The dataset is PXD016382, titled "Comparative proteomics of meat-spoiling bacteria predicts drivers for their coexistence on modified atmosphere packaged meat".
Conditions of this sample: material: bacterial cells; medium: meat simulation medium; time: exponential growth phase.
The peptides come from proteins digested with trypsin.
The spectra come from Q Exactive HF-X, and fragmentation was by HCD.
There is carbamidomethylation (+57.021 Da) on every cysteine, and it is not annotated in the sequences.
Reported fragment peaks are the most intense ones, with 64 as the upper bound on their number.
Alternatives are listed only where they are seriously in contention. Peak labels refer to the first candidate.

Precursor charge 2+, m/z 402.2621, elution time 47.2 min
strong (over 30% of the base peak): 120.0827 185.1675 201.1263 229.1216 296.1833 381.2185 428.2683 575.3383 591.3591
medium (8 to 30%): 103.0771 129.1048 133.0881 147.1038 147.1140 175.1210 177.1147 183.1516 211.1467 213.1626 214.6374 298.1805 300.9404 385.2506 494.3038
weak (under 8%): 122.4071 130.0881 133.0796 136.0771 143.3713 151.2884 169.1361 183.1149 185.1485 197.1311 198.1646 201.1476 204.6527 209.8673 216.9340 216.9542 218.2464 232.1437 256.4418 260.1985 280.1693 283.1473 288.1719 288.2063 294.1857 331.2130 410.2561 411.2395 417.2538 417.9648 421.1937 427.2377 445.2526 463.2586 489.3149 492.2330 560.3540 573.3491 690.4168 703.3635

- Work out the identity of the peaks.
  F immonium at 120.0827, y1-H2O at 129.1048, y1-NH3 at 130.0881, y1 at 147.1140, VP-CO internal at 169.1361, LS-H2O internal at 183.1149, PL-CO internal at 183.1516, a2 at 185.1675, VP internal at 197.1311, LS internal at 201.1263, PL internal at 211.1467, b2 at 213.1626, PLS-H2O internal at 280.1693, y2 at 294.1857, y5++ at 296.1833, PLS internal at 298.1805, y3 at 381.2185, PLSF internal at 445.2526, y4 at 494.3038, y5-H2O at 573.3491, y5 at 591.3591

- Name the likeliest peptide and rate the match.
  IVPLSFK 99%